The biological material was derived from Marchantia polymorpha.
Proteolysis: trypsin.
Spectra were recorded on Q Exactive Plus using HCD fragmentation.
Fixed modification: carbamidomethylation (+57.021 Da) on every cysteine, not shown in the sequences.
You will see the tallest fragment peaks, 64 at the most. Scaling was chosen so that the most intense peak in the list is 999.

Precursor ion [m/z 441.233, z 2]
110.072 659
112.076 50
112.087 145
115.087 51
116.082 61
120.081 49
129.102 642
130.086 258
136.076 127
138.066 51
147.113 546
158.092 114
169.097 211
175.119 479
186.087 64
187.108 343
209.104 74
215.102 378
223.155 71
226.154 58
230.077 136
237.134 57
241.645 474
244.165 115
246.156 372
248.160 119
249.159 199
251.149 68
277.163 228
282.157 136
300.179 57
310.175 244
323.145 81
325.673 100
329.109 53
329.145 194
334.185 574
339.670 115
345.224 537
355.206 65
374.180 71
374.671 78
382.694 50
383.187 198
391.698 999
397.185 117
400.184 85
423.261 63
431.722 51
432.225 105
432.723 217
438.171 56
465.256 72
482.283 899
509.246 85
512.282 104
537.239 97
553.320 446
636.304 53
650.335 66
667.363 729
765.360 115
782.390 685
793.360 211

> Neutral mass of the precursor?
880.451 Da, obtained as 2 × (m/z − 1.00728).

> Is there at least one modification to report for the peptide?
No.

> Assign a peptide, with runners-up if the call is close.
VDNAHVAR [0.99]

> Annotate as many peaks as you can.
110.07 (H immonium), 112.09 (R-NH3 immonium), 158.09 (y1-NH3+), 175.12 (y1+), 186.09 (internal-NA), 187.11 (a2+), 209.10 (internal-AH), 215.10 (b2+), 230.08 (internal-DN), 237.13 (internal-HV), 241.65 (y4++), 246.16 (y2+), 277.16 (y5++), 323.15 (internal-NAH), 325.67 (y6-NH3++), 329.15 (b3+), 334.19 (y6++), 345.22 (y3+), 382.69 (y7-H2O++), 383.19 (y7-NH3++), 391.70 (y7++), 400.18 (b4+), 432.23 (prec-H2O++), 432.72 (prec-NH3++), 438.17 (internal-DNAH), 465.26 (y4-NH3+), 482.28 (y4+), 509.25 (a5+), 537.24 (b5+), 553.32 (y5+), 636.30 (b6+), 650.34 (y6-NH3+), 667.36 (y6+), 765.36 (y7-NH3+), 782.39 (y7+)